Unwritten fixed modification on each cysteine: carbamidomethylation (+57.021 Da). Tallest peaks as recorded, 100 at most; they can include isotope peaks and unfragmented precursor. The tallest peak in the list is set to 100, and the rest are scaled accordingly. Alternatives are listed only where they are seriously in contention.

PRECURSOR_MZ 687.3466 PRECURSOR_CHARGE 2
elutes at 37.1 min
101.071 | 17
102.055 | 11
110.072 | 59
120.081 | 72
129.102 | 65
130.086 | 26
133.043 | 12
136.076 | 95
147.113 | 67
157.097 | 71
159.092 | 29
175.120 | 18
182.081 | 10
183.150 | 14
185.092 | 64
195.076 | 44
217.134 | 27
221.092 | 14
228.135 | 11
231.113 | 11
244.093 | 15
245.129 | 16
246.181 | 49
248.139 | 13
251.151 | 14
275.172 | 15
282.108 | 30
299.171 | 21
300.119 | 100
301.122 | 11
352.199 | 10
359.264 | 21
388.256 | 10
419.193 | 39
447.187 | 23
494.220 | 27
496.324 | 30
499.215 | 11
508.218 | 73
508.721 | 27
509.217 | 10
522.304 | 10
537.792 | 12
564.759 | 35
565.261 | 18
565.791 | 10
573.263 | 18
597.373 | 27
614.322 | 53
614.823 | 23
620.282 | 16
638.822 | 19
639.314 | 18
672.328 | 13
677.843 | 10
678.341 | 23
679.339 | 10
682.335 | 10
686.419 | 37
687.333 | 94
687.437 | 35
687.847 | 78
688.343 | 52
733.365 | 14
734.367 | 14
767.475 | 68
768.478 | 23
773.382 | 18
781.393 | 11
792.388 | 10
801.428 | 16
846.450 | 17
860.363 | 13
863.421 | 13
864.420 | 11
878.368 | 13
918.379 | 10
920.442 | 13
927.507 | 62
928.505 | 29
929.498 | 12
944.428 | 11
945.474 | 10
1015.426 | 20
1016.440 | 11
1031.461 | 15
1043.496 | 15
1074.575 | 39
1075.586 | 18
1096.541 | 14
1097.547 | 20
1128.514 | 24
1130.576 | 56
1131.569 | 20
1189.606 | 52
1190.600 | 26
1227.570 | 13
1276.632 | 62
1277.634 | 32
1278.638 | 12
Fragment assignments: 147.113 y1 +K, 246.181 y2 +V, 359.264 y3 +L, 496.324 y4 +H, 597.373 y5 +T, 767.475 y7 +GL, 927.507 y8 +C, 1074.575 y9 +F, 537.792 y9++, 1189.606 y10 +D, 1276.632 y11 +S, 638.822 y11++, 185.092 b2 +PS, 300.119 b3 +D, 447.187 b4 +F, 878.368 b8, 1015.426 b9 +H, 508.218 b9++, 1128.514 b10 +L, 564.759 b10++, 1227.570 b11 +V, 129.102 y1-H2O, 130.086 y1-NH3, 282.108 b3-H2O, 860.363 b8-H2O, 499.215 b9-H2O++, 157.097 a2, 419.193 a4, 678.341 parent-H2O++, 251.151 int HL, 352.199 int LTH, 110.072 H immonium, 120.081 F immonium, 133.043 C(cam) immonium, 301.122 b3 13C, 508.721 b9++ 13C, 565.261 b10++ 13C, 768.478 y7 13C, 928.505 y8 13C, 1075.586 y9 13C, 1190.600 y10 13C, 1277.634 y11 13C, 1278.638 y11 13C2
Ranking: {"PSDFCGLTHLVK": "very strong, 99%"}
Intensity explained: 55%
Source protein: Leucine-rich repeat-containing protein 59 (LRRC59, Q96AG4)
Protein positions: 55-66
Taxon: Homo sapiens
Neutral mass: 1372.679 Da

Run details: The sample originates from Homo sapiens. The sample: run type: fraction series; strain: Hep3B; material: cells; health: hepatocellular carcinoma; method: Q Exactive, data-dependent LC-MS/MS; fraction: fraction 13. Fragmentation mode: HCD.